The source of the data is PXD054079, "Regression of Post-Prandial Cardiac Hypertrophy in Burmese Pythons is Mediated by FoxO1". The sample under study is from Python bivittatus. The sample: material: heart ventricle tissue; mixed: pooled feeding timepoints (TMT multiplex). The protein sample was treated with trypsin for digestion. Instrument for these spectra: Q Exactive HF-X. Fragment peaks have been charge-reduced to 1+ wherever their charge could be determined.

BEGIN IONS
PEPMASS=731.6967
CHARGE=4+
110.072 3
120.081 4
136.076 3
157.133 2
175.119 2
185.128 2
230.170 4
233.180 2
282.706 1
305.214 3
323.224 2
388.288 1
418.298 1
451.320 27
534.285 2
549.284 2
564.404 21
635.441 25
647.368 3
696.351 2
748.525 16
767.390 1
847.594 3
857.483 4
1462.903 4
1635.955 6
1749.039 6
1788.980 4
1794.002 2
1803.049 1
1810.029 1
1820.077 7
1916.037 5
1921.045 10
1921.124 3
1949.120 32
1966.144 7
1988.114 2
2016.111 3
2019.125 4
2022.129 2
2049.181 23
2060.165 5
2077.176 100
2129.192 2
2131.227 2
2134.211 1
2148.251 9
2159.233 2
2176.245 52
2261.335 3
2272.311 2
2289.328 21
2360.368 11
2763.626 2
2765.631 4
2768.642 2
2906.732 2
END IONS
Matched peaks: 451.320 [y1 +K[+304.2071]], 564.404 [y2 +L], 282.706 [y2^2], 635.441 [y3 +A], 748.525 [y4 +L], 847.594 [y5 +V], 418.298 [b1 +[+304.2071]-L], 1635.955 [b8], 1749.039 [b9 +L], 1820.077 [b10 +A], 1949.120 [b11 +E], 2077.176 [b12 +Q], 2176.245 [b13 +V], 2289.328 [b14 +L], 2360.368 [b15 +A], 1803.049 [b10-17], 2060.165 [b12-17], 2159.233 [b13-17], 2272.311 [b14-17], 1921.124 [a11], 2049.181 [a12], 2148.251 [a13], 2261.335 [a14], 157.133 [internal LA-28], 185.128 [internal LA], 305.214 [tag ion]
Assignment: [+304.2071]-LLREEK[+304.2071]EELAEQVLALK[+304.2071] 0.99
Chemical formula: C113[13C]21H230N26[15N]6O38; Calculated mass: 2922.7575 Da; Error: +0.1 ppm; Protein match: E3 ubiquitin protein ligase (RNF40, A0A9F2R1X0); Species: Python bivittatus; Precursor neutral mass: 2922.758 Da; Order not fixed by the main ion series: L2-E8